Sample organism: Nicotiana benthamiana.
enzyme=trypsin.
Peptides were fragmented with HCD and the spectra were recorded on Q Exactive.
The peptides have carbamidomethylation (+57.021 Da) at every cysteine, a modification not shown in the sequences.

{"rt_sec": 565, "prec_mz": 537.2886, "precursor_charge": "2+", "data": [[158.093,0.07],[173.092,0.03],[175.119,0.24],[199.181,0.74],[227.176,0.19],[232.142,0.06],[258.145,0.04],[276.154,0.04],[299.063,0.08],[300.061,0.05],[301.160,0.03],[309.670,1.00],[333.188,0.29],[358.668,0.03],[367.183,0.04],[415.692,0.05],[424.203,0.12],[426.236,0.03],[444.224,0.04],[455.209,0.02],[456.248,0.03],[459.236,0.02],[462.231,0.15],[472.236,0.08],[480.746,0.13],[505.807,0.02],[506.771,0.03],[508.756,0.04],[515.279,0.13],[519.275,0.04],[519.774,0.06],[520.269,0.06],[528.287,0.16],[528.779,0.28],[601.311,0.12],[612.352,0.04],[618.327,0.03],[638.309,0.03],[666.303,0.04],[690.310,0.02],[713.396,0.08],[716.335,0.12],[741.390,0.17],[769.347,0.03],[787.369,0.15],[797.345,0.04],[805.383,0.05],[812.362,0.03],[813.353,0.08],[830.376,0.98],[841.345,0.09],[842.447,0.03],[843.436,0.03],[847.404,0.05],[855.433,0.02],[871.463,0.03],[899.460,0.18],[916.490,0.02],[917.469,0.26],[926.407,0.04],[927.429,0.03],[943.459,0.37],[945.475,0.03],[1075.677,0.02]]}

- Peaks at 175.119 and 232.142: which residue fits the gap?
  Measured gap 57.023 versus residue mass 57.021: a match to glycine (G).

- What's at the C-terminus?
  That is arginine (R).

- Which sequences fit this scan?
  IINDRETGR
Confidence: very strong

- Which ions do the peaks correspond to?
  {"158.093": "y1-NH3", "175.119": "y1", "199.181": "a2", "227.176": "b2", "232.142": "y2", "301.160": "y5-NH3^2+", "309.670": "y5^2+", "333.188": "y3", "358.668": "y6-NH3^2+", "367.183": "y6^2+", "415.692": "y7-NH3^2+", "424.203": "y7^2+", "444.224": "y4-H2O", "456.248": "b4", "462.231": "y4", "472.236": "y8-NH3^2+", "480.746": "y8^2+", "528.287": "prec-H2O^2+", "528.779": "prec-NH3^2+", "601.311": "y5-NH3", "612.352": "b5", "618.327": "y5", "713.396": "a6", "716.335": "y6-NH3", "741.390": "b6", "830.376": "y7-NH3", "847.404": "y7", "871.463": "a8", "899.460": "b8", "943.459": "y8-NH3"}